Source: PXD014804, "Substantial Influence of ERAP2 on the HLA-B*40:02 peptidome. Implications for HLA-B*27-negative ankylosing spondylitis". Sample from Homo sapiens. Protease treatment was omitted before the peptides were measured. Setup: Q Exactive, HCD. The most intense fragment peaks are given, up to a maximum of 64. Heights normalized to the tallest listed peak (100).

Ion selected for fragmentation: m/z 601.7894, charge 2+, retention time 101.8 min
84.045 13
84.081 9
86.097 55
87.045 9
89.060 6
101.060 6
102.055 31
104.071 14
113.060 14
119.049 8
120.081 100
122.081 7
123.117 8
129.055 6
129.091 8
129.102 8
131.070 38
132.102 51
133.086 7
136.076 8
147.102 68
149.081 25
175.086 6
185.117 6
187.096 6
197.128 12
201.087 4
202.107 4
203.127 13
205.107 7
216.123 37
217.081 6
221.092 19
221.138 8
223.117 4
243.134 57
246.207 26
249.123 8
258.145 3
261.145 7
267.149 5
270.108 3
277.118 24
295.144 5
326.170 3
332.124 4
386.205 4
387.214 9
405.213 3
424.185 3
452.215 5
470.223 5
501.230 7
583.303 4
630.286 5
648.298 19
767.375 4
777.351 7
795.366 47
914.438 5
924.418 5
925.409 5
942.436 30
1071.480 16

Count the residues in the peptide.
Residue count: 9.

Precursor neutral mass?
Neutral mass = 2 × (m/z − 1.00728) = 1201.564 Da.

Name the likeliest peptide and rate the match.
KEQDFFFEL
Estimated confidence: 99%
Could also be: none

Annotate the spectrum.
84.045 -> imm E-H2O; 84.081 -> imm K-NH3; 86.097 -> imm L/I; 102.055 -> imm E; 120.081 -> imm F; 132.102 -> y1; 243.134 -> y2-H2O; 249.123 -> internal FE-CO; 258.145 -> b2; 261.145 -> y2; 267.149 -> internal FF-CO; 277.118 -> internal FE; 295.144 -> internal FF; 386.205 -> b3; 424.185 -> internal FFE; 501.230 -> b4; 630.286 -> b5-H2O; 648.298 -> b5; 767.375 -> a6; 777.351 -> b6-H2O; 795.366 -> b6; 914.438 -> a7; 924.418 -> b7-H2O; 925.409 -> b7-NH3; 942.436 -> b7; 1071.480 -> b8

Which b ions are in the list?
b2, b3, b4, b5, b6, b7 and b8.

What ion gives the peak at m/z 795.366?
For m/z 795.366, the assignment is b6: the first 6 residues (KEQDFF), charge 1+.

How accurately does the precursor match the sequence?
-1.1 ppm, based on a calculated m/z of 601.7900.

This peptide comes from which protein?
Putative RNA-binding protein Luc7-like 2 (LUC7L2, Q9Y383), residues 76 to 84.